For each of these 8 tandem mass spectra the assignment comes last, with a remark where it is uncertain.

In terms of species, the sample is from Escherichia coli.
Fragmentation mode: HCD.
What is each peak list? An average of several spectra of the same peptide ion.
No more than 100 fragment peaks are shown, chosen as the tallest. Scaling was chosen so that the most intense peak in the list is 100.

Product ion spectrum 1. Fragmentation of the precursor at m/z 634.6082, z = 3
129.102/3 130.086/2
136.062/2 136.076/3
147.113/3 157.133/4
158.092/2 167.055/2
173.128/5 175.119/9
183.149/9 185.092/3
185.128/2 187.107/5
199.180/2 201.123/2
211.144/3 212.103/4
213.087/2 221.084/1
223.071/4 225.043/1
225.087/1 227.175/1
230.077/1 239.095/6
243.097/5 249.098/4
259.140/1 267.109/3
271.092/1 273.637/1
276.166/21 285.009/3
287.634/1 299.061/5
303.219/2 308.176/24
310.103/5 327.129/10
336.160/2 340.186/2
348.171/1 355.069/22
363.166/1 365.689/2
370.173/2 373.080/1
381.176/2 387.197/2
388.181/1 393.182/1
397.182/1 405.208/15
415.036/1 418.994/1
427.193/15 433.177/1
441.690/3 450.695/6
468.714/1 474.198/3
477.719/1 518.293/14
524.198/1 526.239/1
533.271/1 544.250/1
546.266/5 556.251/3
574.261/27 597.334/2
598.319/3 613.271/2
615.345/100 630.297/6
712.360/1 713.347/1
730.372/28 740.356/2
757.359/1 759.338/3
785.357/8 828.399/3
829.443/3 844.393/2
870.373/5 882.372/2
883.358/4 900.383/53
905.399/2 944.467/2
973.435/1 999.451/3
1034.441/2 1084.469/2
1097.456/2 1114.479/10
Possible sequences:
#1 M[+15.9949]S[+79.9663]ERFPNDVDPIETR, probability 99%
Peak assignments: 158.09 y1-NH3; 175.12 y1; 183.15 int PI-CO; 185.09 int DP-CO; 211.14 int PI; 212.10 int PN; 213.09 int DP; 230.08 int ND; 259.14 y2-NH3; 276.17 y2; 308.18 y5²⁺; 327.13 int PND; 340.19 int PIE; 365.69 y6²⁺; 387.20 y3-H2O; 388.18 y3-NH3; 405.21 y3; 474.20 int FPND; 518.29 y4; 597.33 y5-H2O; 598.32 y5-NH3; 613.27 precursor-CH4SO³⁺; 615.35 y5; 712.36 y6-H2O; 713.35 y6-NH3; 730.37 y6; 829.44 y7; 944.47 y8

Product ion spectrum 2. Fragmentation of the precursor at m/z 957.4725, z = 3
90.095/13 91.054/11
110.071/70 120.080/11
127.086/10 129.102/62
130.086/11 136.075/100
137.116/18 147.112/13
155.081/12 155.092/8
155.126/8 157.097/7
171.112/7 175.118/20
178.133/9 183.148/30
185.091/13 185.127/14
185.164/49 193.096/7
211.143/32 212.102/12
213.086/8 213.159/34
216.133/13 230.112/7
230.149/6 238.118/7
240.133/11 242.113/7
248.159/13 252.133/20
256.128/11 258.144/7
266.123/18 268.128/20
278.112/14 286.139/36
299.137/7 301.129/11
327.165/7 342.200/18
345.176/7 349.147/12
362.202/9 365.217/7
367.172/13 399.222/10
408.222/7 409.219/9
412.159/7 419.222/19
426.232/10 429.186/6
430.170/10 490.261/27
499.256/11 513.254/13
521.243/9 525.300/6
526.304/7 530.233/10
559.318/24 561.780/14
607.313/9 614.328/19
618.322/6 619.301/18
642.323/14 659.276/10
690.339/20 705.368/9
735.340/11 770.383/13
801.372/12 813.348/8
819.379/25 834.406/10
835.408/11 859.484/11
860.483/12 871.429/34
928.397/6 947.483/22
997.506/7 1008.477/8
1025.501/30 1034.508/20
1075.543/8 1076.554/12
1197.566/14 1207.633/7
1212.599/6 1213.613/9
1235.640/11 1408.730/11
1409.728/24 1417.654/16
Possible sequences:
#1 LVEYHQM[+57.0215]TAPLIGYYSKEAEAGNTK, probability 98%
Peak assignments: 110.07 immonium H; 129.10 y1-H2O; 130.09 y1-NH3; 136.08 immonium Y; 147.11 y1; 185.16 a2; 213.16 b2; 230.15 y2-H2O; 248.16 y2; 342.20 b3; 345.18 y3-NH3; 362.20 y3; 412.16 int EYH-H2O; 419.22 y4; 429.19 int YHQ; 430.17 int EYH; 490.26 y5; 521.24 b8-H2O²⁺; 614.33 a5; 619.30 y6; 642.32 b5; 690.34 y7; 770.38 b6; 801.37 y8-H2O; 819.38 y8; 947.48 y9; 1034.51 y10; 1197.57 y11; 1417.65 y13

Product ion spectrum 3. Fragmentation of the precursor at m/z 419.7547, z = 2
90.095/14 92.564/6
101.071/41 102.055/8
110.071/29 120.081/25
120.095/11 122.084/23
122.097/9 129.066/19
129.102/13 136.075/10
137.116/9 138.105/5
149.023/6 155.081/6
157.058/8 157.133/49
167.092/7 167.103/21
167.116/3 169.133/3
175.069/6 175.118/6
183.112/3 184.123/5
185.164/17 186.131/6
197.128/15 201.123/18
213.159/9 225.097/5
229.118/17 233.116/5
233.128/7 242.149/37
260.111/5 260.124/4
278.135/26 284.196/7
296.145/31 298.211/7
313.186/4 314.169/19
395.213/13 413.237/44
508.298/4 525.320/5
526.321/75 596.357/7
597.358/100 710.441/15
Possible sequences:
#1 GALALVER[+10.0083], probability 99%
Peak assignments: 101.07 a2; 102.06 immonium E; 129.07 b2; 167.12 y1-H2O; 185.16 int LV-CO; 201.12 int VE-CO; 213.16 int LV; 229.12 int VE; 242.15 b3; 284.20 int ALV; 298.21 int LAL; 313.19 b4; 314.17 y2; 413.24 y3; 526.32 y4; 597.36 y5; 710.44 y6

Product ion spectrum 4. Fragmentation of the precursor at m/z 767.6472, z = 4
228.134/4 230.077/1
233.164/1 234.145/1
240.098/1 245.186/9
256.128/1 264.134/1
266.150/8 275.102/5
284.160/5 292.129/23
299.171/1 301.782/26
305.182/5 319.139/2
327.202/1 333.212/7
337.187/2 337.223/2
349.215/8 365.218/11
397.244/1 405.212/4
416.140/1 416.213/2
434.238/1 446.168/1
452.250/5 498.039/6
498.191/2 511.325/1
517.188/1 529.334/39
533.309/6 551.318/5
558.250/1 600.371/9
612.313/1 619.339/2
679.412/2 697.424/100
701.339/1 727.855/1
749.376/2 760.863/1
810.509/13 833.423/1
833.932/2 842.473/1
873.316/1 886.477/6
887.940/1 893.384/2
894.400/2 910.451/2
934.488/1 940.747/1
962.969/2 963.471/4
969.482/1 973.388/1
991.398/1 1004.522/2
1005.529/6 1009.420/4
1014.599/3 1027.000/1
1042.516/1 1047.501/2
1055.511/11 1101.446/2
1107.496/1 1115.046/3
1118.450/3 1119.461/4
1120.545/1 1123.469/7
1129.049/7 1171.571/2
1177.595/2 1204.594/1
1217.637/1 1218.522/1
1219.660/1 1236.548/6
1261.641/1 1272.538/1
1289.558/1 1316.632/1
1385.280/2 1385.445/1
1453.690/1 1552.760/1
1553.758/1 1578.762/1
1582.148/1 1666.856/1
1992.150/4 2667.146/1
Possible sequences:
#1 YQLQMNDGR[+0.9840]PLHVISGDQGFLPAPVSVK, probability 65%
#2 YQLQMN[+0.9840]DGRPLHVISGDQGFLPAPVSVK, probability 15%
#3 YQLQMNDGRPLHVISGDQ[+0.9840]GFLPAPVSVK, probability 10%
#4 YQLQ[+0.9840]MNDGRPLHVISGDQGFLPAPVSVK, probability 10%
Peak assignments for the first candidate: 230.08 int ND; 264.13 a2; 266.15 int PAP; 275.10 b2-NH3; 284.16 int PVS; 292.13 b2; 333.21 y3; 349.22 y7²⁺; 365.22 int PAPV; 397.24 y8-NH3²⁺; 405.21 b3; 452.25 int PAPVS; 511.33 y5-H2O; 529.33 y5; 551.32 int PAPVSV; 600.37 y6; 679.41 y7-H2O; 697.42 y7; 727.86 b12²⁺; 810.51 y8; 833.93 b14²⁺; 893.38 b7; 894.40 b7 M+1; 963.47 b17²⁺; 1014.60 y10; 1047.50 b19-NH3²⁺; 1107.50 b9; 1120.55 b20-H2O²⁺; 1553.76 b13; 1666.86 b14

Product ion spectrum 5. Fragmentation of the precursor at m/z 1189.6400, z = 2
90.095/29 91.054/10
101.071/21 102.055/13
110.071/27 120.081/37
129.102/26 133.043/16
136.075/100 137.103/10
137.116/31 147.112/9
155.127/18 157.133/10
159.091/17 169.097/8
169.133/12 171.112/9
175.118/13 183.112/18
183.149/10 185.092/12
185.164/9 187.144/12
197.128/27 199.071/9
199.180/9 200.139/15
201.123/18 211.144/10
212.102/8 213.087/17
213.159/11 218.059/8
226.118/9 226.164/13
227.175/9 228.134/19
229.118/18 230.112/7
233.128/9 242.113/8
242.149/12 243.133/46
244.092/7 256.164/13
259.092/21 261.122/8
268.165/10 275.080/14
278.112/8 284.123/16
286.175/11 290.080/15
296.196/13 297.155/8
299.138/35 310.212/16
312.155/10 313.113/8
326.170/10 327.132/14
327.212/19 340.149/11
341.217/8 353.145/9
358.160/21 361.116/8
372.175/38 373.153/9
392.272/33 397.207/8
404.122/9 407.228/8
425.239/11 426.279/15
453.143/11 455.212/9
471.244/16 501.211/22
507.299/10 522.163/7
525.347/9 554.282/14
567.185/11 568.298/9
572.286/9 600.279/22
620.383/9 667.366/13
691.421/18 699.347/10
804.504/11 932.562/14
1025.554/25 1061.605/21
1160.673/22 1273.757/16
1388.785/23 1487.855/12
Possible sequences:
#1 IEEVLTLALQNEPSGMQVVTAK[+8.0142], probability 90%
Peak assignments: 101.07 immonium Q; 102.06 immonium E; 137.12 y1-H2O; 155.13 y1; 226.16 y2; 243.13 b2; 327.21 y3; 372.18 b3; 426.28 y4; 471.24 b4; 525.35 y5; 667.37 b6-H2O; 1025.55 y10

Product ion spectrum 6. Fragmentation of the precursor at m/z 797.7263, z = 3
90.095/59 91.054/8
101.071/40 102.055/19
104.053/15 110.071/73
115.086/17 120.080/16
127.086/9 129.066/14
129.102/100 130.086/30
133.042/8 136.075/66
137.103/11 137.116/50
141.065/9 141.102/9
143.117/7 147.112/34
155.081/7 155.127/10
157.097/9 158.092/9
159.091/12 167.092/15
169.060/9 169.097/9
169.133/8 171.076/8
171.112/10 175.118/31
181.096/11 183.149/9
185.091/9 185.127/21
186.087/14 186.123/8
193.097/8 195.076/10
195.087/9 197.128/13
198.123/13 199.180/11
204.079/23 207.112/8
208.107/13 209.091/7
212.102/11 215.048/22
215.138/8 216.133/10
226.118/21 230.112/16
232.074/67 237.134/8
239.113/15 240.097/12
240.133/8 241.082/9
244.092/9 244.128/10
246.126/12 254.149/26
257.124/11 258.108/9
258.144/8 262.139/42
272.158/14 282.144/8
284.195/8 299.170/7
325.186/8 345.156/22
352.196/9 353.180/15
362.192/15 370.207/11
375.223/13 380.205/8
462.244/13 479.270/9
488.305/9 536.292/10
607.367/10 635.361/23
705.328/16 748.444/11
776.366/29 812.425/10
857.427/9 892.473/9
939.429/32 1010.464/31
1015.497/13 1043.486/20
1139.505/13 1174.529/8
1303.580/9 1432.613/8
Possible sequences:
#1 AC[+57.0215]LIQRDGEMEESKQQLIDK, probability 99%
Peak assignments: 101.07 immonium Q; 102.06 immonium E; 104.05 immonium M; 129.10 y1-H2O; 130.09 y1-NH3; 133.04 immonium C(cam); 147.11 y1; 204.08 a2; 232.07 b2; 244.13 y2-H2O; 262.14 y2; 345.16 b3; 370.21 int QQL; 375.22 y3; 488.31 y4; 857.43 b7; 1015.50 y17-NH3²⁺; 1043.49 b9; 1174.53 b10; 1303.58 b11; 1432.61 b12

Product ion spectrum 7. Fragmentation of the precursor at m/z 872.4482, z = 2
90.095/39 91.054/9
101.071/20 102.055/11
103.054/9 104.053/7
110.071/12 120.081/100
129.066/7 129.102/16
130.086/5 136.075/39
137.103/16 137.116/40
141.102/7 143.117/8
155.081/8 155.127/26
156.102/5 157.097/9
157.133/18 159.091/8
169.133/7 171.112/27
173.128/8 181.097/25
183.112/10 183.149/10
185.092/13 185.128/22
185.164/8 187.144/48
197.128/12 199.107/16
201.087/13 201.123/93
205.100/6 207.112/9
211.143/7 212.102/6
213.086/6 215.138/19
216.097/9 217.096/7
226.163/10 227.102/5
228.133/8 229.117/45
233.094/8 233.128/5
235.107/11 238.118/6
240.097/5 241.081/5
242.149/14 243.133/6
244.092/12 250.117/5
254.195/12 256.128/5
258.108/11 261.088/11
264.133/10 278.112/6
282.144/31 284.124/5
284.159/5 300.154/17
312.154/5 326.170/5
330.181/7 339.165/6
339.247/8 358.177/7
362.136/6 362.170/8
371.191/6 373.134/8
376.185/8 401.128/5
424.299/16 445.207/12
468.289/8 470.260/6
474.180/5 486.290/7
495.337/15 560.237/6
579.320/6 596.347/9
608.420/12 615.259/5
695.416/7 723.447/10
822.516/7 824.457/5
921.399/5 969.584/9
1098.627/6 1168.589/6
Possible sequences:
#1 DIFSLTNEEVQELAK[+8.0142], probability 99%
Peak assignments: 101.07 immonium Q; 102.06 immonium E; 120.08 immonium F; 137.12 y1-H2O; 155.13 y1; 201.12 a2; 226.16 y2; 229.12 b2; 339.25 y3; 358.18 b3-H2O; 371.19 int QEL; 373.13 int NEE; 376.19 b3; 445.21 b4-H2O; 468.29 y4; 470.26 int VQEL; 474.18 int TNEE; 579.32 y5-NH3; 596.35 y5; 695.42 y6; 824.46 y7; 1168.59 y10

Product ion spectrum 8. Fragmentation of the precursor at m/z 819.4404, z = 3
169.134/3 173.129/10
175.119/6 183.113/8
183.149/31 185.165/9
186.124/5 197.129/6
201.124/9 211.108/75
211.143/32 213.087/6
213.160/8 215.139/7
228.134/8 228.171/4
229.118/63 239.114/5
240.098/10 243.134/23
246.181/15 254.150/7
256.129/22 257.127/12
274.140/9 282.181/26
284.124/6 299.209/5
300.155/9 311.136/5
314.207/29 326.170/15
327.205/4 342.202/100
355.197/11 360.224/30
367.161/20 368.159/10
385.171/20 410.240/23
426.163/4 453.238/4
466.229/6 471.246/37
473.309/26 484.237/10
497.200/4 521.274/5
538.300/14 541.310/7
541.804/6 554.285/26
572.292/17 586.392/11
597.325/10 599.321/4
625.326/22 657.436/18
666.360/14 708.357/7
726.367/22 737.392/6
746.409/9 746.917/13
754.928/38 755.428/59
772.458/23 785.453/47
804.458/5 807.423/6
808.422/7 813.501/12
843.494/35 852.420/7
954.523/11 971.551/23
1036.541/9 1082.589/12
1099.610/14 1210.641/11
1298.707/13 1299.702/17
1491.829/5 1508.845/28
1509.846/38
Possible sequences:
#1 M[+15.9949]SVIETATVPLAQQQADALLNVK, probability 99%
Peak assignments: 228.17 y2-H2O; 246.18 y2; 256.13 int TAT-H2O; 274.14 int TAT; 282.18 int PLA; 300.16 int DAL; 327.21 int LNV; 342.20 int VIE; 360.22 y3; 410.24 int PLAQ; 473.31 y4; 538.30 int PLAQQ; 586.39 y5; 657.44 y6; 666.36 int PLAQQQ; 746.41 y14-NH3²⁺; 746.92 y14-NH3²⁺ M+1; 754.93 y14²⁺; 755.43 y7-NH3; 772.46 y7; 804.46 y15²⁺; 843.49 y8; 954.52 y9-NH3; 971.55 y9; 1082.59 y10-NH3; 1099.61 y10; 1210.64 y11-NH3; 1298.71 y12; 1299.70 y12 M+1; 1491.83 y14-NH3; 1508.85 y14; 1509.85 y14 M+1